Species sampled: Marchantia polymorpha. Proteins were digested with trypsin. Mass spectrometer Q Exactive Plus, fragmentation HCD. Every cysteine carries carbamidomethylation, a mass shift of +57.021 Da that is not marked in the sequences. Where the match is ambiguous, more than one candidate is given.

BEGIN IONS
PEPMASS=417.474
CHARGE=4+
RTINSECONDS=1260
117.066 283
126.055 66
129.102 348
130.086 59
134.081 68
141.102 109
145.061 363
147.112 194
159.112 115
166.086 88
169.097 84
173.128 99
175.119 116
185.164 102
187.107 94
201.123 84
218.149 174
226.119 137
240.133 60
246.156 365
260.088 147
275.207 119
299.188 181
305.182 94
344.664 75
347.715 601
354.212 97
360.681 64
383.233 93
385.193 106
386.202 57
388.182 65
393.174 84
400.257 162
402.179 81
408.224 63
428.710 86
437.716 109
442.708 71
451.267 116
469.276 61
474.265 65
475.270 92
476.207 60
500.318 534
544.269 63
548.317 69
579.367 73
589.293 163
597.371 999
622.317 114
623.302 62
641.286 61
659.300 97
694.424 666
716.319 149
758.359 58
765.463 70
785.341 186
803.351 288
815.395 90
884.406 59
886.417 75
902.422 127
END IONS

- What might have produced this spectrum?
  SGDN(+0.98)GKGVSVAPPPQKK (highly likely, 90%)

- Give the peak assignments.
  y1 = 147.112 | y2 = 275.207 | y4 = 500.318 | y5 = 597.371 | y5 2+ = 299.188 | y6 = 694.424 | y6 2+ = 347.715 | y7 = 765.463 | y7 2+ = 383.233 | b2 = 145.061 | b3 = 260.088 | b8 = 716.319 | b9 = 803.351 | b9 2+ = 402.179 | b10 = 902.422 | y1-H2O = 129.102 | y1-NH3 = 130.086 | b9-H2O = 785.341 | b9-H2O 2+ = 393.174 | b10-H2O = 884.406 | b10-H2O 2+ = 442.708 | a2 = 117.066 | int. AP-CO = 141.102 | int. VS-CO = 159.112 | int. AP = 169.097 | int. VS = 187.107 | int. PQ = 226.119 | int. PQK = 354.212 | int. PPQK = 451.267 | int. PPPQK = 548.317

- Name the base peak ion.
  The signal at m/z 597.371 corresponds to y5, namely the last 5 residues (PPQKK), charge 1+.

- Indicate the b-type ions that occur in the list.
  b2, b3, b8, b9 and b10.

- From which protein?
  Uncharacterized protein (AXG93_2255s1120, A0A176W6X8), residues 101 to 117.